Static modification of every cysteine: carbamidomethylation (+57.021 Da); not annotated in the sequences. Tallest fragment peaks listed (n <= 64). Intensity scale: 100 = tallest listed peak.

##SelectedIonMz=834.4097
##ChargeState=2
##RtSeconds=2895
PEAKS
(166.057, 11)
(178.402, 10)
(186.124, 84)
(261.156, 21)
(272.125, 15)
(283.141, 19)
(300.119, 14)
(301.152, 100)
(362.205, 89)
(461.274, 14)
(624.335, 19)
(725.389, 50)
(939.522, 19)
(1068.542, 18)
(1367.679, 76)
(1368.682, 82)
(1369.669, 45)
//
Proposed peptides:
1. GKDPSDETITYVTNK (0.99)
Chemical formula: C71H114N18O28
Bonds covered: 9 of 14
Source protein: Limiting CO2-inducible protein B/C beta carbonyic anhydrase domain-containing protein (THAPSDRAFT_1093, B8BPY6)
Residues: 261-275
Interpreted peaks: y2 261.156 | y3 362.205 | y4 461.274 | y5 624.335 | y6 725.389 | y8 939.522 | y9 1068.542 | y12 1367.679 | b2 186.124 | b3 301.152 | b3-H2O 283.141 | int(DPS) 300.119 | y12 isotope 1368.682

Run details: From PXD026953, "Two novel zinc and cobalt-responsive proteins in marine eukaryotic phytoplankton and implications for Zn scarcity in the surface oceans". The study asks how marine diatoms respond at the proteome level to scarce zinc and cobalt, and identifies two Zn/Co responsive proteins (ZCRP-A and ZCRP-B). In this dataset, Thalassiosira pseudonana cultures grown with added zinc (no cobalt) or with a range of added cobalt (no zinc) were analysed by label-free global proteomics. Sample conditions: organism: Thalassiosira pseudonana; strain: CCMP1335; material: whole cells; treatment: cobalt added (no zinc); time: log phase; medium: EDTA-buffered trace metal seawater medium. Proteolysis: trypsin. Spectra from Q Exactive.